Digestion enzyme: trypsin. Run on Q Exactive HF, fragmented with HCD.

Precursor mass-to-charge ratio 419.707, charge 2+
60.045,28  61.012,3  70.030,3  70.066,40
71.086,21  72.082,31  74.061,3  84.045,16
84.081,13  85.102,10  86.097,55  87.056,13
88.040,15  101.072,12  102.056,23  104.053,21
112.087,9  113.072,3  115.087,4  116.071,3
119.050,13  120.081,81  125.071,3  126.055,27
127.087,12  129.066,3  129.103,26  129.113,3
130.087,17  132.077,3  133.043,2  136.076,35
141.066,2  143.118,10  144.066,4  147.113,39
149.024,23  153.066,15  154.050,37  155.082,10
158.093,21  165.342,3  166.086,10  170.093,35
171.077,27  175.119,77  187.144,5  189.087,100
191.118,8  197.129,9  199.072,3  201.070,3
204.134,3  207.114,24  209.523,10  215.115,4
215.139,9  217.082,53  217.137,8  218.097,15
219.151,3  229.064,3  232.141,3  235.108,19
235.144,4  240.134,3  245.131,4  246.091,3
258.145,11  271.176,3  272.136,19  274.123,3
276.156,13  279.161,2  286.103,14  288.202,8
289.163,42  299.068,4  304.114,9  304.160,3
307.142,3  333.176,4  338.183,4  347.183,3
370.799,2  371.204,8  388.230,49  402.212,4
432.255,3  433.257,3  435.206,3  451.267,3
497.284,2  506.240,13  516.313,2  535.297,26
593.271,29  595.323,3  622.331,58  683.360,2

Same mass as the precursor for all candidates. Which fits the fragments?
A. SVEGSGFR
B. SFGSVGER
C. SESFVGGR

(C)
Matched b and y ion counts: 1 for A, 3 for B and 8 for C.

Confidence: 0.99
Fragment ions:
- a1, 60.045
- Imm-V, 72.082
- Imm-E-H2O, 84.045
- Imm-E, 102.056
- Imm-R-NH3, 112.087
- Imm-F, 120.081
- Imm-R, 129.113
- y1-NH3, 158.093
- y1, 175.119
- a2, 189.087
- b2-H2O, 199.072
- int SF-CO, 207.114
- y2-NH3, 215.115
- b2, 217.082
- y2, 232.141
- int SF, 235.108
- y3-NH3, 272.136
- b3-H2O, 286.103
- y3, 289.163
- b3, 304.114
- y4-NH3, 371.204
- y4, 388.230
- y5, 535.297
- y6, 622.331